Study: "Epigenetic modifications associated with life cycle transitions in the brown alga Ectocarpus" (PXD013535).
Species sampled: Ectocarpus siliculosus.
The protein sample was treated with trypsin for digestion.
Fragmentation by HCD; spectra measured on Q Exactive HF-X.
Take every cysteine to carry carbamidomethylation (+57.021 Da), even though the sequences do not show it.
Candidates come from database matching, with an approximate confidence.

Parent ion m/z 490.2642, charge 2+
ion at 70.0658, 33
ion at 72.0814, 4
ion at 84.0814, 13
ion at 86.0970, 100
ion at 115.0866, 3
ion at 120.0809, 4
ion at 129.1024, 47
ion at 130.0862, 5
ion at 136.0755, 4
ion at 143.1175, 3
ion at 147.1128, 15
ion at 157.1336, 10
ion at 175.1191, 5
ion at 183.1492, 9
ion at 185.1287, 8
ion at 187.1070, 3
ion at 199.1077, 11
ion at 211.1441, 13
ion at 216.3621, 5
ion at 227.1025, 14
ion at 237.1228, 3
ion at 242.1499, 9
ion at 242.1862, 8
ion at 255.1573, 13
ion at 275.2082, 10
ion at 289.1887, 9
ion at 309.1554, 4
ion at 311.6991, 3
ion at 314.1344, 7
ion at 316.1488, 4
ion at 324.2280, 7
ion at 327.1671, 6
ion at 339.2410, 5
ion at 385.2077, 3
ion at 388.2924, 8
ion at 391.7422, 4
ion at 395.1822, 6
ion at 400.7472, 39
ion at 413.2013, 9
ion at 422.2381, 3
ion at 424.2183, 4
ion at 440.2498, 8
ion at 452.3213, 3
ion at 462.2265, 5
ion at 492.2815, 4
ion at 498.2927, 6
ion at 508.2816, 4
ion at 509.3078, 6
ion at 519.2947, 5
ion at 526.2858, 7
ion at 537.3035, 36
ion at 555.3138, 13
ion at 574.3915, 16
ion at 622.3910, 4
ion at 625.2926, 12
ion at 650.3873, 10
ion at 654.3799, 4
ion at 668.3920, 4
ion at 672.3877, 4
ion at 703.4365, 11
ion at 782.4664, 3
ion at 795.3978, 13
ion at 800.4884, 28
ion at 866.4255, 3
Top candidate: LAGLYSAER (0.99)
Chemical formula: C43H70N12O14
Monoisotopic mass: 978.5134 Da
Explained intensity: 25%
Bonds covered: 6 of 8
Protein match: Contains domains for prephenate dehydrogenase and nucleoside-diphosphate-sugar epimerases (TyrA/WcaG, D7FTF3)
Position in protein: 148-156
Measured neutral mass: 978.514 Da
Peak labels:
ion at 70.0658, 33 = n/a
ion at 72.0814, 4 = n/a
ion at 84.0814, 13 = n/a
ion at 86.0970, 100 = imm L/I
ion at 115.0866, 3 = n/a
ion at 120.0809, 4 = n/a
ion at 129.1024, 47 = n/a
ion at 130.0862, 5 = n/a
ion at 136.0755, 4 = imm Y
ion at 143.1175, 3 = n/a
ion at 147.1128, 15 = n/a
ion at 157.1336, 10 = a2
ion at 175.1191, 5 = y1
ion at 183.1492, 9 = n/a
ion at 185.1287, 8 = b2
ion at 187.1070, 3 = n/a
ion at 199.1077, 11 = n/a
ion at 211.1441, 13 = n/a
ion at 216.3621, 5 = n/a
ion at 227.1025, 14 = n/a
ion at 237.1228, 3 = n/a
ion at 242.1499, 9 = b3
ion at 242.1862, 8 = n/a
ion at 255.1573, 13 = n/a
ion at 275.2082, 10 = n/a
ion at 289.1887, 9 = n/a
ion at 309.1554, 4 = n/a
ion at 311.6991, 3 = n/a
ion at 314.1344, 7 = n/a
ion at 316.1488, 4 = n/a
ion at 324.2280, 7 = n/a
ion at 327.1671, 6 = n/a
ion at 339.2410, 5 = n/a
ion at 385.2077, 3 = n/a
ion at 388.2924, 8 = n/a
ion at 391.7422, 4 = n/a
ion at 395.1822, 6 = n/a
ion at 400.7472, 39 = n/a
ion at 413.2013, 9 = n/a
ion at 422.2381, 3 = n/a
ion at 424.2183, 4 = n/a
ion at 440.2498, 8 = n/a
ion at 452.3213, 3 = n/a
ion at 462.2265, 5 = y4
ion at 492.2815, 4 = n/a
ion at 498.2927, 6 = n/a
ion at 508.2816, 4 = n/a
ion at 509.3078, 6 = n/a
ion at 519.2947, 5 = n/a
ion at 526.2858, 7 = n/a
ion at 537.3035, 36 = n/a
ion at 555.3138, 13 = n/a
ion at 574.3915, 16 = n/a
ion at 622.3910, 4 = n/a
ion at 625.2926, 12 = y5
ion at 650.3873, 10 = n/a
ion at 654.3799, 4 = n/a
ion at 668.3920, 4 = n/a
ion at 672.3877, 4 = n/a
ion at 703.4365, 11 = n/a
ion at 782.4664, 3 = n/a
ion at 795.3978, 13 = y7
ion at 800.4884, 28 = n/a
ion at 866.4255, 3 = y8
Further peaks fit a co-eluting peptide: ESKPIIPESVLKK (3+, m/z 489.96): 147.11 -> y1, 275.21 -> y2, 388.29 -> y3, 555.31 -> b5, 574.39 -> y5, 668.39 -> b6, 703.44 -> y6, 800.49 -> y7